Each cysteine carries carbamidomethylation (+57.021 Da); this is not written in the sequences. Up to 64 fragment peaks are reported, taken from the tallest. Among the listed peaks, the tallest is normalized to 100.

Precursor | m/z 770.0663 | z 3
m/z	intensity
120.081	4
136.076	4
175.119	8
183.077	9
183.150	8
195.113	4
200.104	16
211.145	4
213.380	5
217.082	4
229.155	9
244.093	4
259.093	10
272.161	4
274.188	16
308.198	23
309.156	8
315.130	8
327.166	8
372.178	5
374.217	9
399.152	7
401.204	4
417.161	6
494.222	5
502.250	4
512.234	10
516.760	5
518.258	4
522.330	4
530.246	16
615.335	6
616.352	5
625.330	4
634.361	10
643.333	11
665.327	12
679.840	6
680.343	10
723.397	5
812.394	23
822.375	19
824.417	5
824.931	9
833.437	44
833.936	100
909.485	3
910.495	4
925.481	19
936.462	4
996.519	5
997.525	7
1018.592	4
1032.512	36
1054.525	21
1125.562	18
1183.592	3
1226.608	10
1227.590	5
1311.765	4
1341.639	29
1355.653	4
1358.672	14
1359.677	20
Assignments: 175.12 y(1); 374.22 y(3); 822.38 y(7); 1032.51 y(9); 516.76 y(9) 2+; 1358.67 y(12); 679.84 y(12) 2+; 833.44 y(15) 2+; 259.09 b(2); 372.18 b(3); 530.25 b(5); 643.33 b(6); 1341.64 y(12)-NH3; 909.49 y(17)-H2O 2+; 512.23 b(5)-H2O; 502.25 a(5); 615.34 a(6); 272.16 ITG internal; 308.20 IPP internal; 309.16 PTQ-H2O internal; 327.17 PTQ internal; 401.20 EITG internal; 634.36 PPIPTQ internal; 120.08 F immonium; 1359.68 y(12) isotope
Assignment: EEITGIPPIPTQPIGFEDAQR
Match probability: 90%
Calculated mass: 2307.1747 Da
Intensity explained: 44%
Bond coverage: 9 of 20
Another precursor seems to contribute: AQDTAELFFEDVR (2+, m/z 770.86): 200.10 b(2); 274.19 y(2); 315.13 b(3); 518.26 y(4); 665.33 y(5); 812.39 y(6); 925.48 y(7); 1054.53 y(8); 1125.56 y(9); 1226.61 y(10)

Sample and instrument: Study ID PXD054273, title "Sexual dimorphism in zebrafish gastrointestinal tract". Biological source: Danio rerio. GI tract homogenized in 1% SDS with sonication; proteins run ~2 cm into 12% SDS-PAGE, in-gel reduction, alkylation and trypsin digestion; peptides extracted with formic acid/acetonitrile; label-free LC-MS/MS on Q Exactive HF. Experimental condition: material: gastrointestinal tract. Peptides were produced with trypsin as the protease. Which instrument and fragmentation? Q Exactive HF and HCD.